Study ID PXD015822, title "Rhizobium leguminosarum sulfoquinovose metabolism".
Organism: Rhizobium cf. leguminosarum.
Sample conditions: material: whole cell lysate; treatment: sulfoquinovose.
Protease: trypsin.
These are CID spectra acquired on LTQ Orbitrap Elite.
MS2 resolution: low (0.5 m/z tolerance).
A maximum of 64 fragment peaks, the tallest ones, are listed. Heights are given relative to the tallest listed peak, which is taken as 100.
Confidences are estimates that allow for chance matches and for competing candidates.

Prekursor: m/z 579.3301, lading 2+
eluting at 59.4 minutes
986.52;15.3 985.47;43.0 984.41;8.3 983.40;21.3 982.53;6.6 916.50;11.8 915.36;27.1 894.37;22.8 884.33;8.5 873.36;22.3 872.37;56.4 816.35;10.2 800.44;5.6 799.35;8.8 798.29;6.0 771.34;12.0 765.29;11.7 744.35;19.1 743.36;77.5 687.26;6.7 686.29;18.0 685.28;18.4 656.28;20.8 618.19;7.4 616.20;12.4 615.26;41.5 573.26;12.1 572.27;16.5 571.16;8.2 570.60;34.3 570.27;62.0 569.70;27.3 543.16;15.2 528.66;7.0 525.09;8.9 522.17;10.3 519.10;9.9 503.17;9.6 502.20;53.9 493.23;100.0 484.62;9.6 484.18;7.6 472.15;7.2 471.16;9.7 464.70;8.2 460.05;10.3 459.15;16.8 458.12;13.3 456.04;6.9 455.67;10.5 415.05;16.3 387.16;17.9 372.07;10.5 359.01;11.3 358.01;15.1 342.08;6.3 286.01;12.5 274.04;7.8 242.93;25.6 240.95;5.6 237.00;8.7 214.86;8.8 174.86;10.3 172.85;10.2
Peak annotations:
- y2, 274.04
- y3, 387.16
- y4, 502.20
- y5, 615.26
- y6, 743.36
- y6(2+), 372.07
- y7, 872.37
- y8, 985.47
- y8(2+), 493.23
- y9(2+), 528.66
- b2, 172.85
- b3, 286.01
- b4, 415.05
- b5, 543.16
- b6, 656.28
- b7, 771.34
- b8, 884.33
- b9, 983.40
- b5-H2O, 525.09
- parent-H2O(2+), 570.27
- y4 isotope, 503.17
- y5 isotope, 616.20
- y6 isotope, 744.35
- y7 isotope, 873.36
- b9 isotope, 984.41
- y8 isotope, 986.52
Proposed sequence: TALEQIDLVR
ID confidence: 99%
Other contenders: n/a
Modifications: none; Calculated monoisotopic mass: 1156.6452 Da; Mass error: +0.4 ppm; Backbone bonds with an ion: 9 of 9